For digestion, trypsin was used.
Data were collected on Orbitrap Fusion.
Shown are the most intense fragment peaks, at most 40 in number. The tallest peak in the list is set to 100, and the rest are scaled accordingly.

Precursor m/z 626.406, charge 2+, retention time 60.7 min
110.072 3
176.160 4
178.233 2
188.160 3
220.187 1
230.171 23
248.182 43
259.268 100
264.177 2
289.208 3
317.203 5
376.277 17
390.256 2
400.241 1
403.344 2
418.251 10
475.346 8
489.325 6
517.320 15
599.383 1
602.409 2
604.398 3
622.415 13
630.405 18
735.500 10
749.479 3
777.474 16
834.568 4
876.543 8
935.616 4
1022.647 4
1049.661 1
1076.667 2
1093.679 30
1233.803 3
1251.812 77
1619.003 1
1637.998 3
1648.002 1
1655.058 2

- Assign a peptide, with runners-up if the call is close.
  {"[TMT6plex]-STVLFVK[TMT6plex]": "99%"}

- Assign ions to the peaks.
  - 230.17: intact tag
- 289.21: a1
- 317.20: b1
- 376.28: y1
- 390.26: a2
- 400.24: b2-H2O
- 418.25: b2
- 475.35: y2
- 489.33: a3
- 517.32: b3
- 602.41: a4
- 622.42: y3
- 630.41: b4
- 735.50: y4
- 749.48: a5
- 777.47: b5
- 834.57: y5
- 876.54: b6
- 935.62: y6
- 1251.81: p